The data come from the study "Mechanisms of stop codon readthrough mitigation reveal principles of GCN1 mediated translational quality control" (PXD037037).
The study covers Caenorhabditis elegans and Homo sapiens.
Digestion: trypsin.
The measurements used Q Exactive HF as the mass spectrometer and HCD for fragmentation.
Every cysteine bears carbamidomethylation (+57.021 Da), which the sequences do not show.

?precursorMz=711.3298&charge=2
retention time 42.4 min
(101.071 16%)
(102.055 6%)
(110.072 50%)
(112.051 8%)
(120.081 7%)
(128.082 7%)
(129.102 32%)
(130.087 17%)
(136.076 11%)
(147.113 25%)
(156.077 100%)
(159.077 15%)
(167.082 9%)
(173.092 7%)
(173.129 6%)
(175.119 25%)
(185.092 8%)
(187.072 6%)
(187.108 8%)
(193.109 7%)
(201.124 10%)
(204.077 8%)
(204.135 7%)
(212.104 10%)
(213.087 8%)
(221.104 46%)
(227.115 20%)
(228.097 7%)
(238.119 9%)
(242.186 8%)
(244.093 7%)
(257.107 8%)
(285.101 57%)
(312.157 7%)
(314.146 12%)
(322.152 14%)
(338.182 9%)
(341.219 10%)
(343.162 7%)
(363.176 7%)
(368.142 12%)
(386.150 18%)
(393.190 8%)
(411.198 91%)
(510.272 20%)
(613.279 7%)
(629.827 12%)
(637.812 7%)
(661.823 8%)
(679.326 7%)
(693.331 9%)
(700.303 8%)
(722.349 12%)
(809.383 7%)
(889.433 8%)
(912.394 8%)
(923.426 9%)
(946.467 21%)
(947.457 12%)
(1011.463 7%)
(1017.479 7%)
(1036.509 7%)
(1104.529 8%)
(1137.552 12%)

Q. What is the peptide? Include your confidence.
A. M[Oxidation]HTINSPDVPSAH
Posterior probability: 98%

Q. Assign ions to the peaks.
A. 110.072 -> imm H, 156.077 -> y1, 159.077 -> int SA, 167.082 -> int SP-H2O, 185.092 -> int SP, 213.087 -> int PD, 221.104 -> b2-CH4SO, 227.115 -> y2, 257.107 -> a2, 285.101 -> b2, 312.157 -> int PDV, 314.146 -> y3, 322.152 -> b3-CH4SO, 368.142 -> b3-H2O, 386.150 -> b3, 393.190 -> y4-H2O, 411.198 -> y4, 510.272 -> y5, 613.279 -> b5, 637.812 -> y12++, 679.326 -> precursor-CH4SO++, 700.303 -> b6, 722.349 -> y7, 809.383 -> y8, 912.394 -> b8, 923.426 -> y9, 947.457 -> b9-CH4SO, 1011.463 -> b9, 1036.509 -> y10, 1137.552 -> y11

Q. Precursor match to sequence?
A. The theoretical m/z is 711.3275, which gives an error of +3.2 ppm.

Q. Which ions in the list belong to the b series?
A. b2, b3, b5, b6, b8 and b9.

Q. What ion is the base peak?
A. The ion at m/z 156.077 is y1, corresponding to the last residue (H), charge 1+.